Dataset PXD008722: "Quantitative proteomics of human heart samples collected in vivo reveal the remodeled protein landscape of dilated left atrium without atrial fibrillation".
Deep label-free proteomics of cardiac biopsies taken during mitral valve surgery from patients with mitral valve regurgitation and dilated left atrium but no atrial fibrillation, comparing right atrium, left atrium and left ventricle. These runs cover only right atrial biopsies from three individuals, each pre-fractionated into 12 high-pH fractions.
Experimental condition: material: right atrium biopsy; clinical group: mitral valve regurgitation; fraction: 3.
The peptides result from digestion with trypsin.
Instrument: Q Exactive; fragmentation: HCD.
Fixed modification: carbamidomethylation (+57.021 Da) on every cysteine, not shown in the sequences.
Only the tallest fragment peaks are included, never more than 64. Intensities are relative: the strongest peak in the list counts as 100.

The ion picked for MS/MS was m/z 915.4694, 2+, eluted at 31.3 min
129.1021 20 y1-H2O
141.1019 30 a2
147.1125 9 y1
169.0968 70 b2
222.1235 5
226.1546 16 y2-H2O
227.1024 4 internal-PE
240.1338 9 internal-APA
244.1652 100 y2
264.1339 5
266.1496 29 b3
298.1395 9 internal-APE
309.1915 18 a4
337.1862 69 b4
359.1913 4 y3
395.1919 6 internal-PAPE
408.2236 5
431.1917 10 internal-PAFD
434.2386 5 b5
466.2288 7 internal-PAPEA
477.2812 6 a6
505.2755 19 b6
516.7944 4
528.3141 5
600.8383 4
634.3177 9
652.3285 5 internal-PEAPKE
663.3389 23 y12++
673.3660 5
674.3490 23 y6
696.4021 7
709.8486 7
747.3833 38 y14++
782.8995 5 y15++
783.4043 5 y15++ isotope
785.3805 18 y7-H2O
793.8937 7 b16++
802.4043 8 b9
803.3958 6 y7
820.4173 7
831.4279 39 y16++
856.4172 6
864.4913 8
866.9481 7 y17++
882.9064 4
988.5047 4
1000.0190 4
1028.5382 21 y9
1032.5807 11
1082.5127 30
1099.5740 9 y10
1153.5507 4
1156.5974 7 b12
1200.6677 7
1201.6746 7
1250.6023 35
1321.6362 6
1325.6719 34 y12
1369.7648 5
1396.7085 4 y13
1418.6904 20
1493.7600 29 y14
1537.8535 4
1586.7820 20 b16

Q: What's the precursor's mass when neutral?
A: Neutral mass = 2 × (m/z − 1.00728) = 1828.924 Da.

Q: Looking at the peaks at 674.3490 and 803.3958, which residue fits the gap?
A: The gap amounts to 129.0468; the matching residue is glutamate (E) at residue mass 129.0426.

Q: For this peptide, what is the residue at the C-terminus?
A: K, that is, lysine.

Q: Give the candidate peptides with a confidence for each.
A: PAPAPAPEAPKEPAFDPK 90%